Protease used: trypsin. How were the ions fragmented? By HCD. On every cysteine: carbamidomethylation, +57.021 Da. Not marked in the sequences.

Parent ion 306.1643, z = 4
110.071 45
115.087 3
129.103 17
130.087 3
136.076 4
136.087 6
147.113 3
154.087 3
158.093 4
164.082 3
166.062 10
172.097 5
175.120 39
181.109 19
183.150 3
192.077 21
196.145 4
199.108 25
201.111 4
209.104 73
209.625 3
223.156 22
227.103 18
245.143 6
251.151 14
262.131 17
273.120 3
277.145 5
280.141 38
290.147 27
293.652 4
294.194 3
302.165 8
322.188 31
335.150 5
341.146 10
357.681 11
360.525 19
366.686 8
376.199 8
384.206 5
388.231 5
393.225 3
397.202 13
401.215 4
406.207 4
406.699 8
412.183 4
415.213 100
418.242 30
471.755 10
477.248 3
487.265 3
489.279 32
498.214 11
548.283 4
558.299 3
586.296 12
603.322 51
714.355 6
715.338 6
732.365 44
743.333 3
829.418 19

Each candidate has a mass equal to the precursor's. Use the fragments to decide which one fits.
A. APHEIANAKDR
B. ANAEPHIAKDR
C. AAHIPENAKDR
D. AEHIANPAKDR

C - AAHIPENAKDR.

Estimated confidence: 0.99
Ions assigned:
* 110.071 = imm. H
* 115.087 = a2
* 158.093 = y1-NH3
* 175.120 = y1
* 181.109 = int(AH-CO)
* 199.108 = int(PE-CO)
* 201.111 = y3-NH3 2+
* 209.104 = int(AH)
* 209.625 = y3 2+
* 223.156 = int(HI-CO)
* 227.103 = int(PE)
* 245.143 = y4 2+
* 251.151 = int(HI)
* 262.131 = b3-H2O
* 273.120 = y2-NH3
* 277.145 = y7 3+
* 280.141 = b3
* 290.147 = y2
* 293.652 = y5-NH3 2+
* 302.165 = y5 2+
* 322.188 = int(AHI)
* 341.146 = int(PEN)
* 357.681 = y6-H2O 2+
* 360.525 = y9 3+
* 366.686 = y6 2+
* 384.206 = y10 3+
* 393.225 = b4
* 401.215 = y3-NH3
* 406.207 = y7-H2O 2+
* 406.699 = y7-NH3 2+
* 412.183 = int(PENA)
* 415.213 = y7 2+
* 418.242 = y3
* 471.755 = y8 2+
* 477.248 = int(HIPE)
* 489.279 = y4
* 586.296 = y5-NH3
* 603.322 = y5
* 714.355 = y6-H2O
* 732.365 = y6
* 829.418 = y7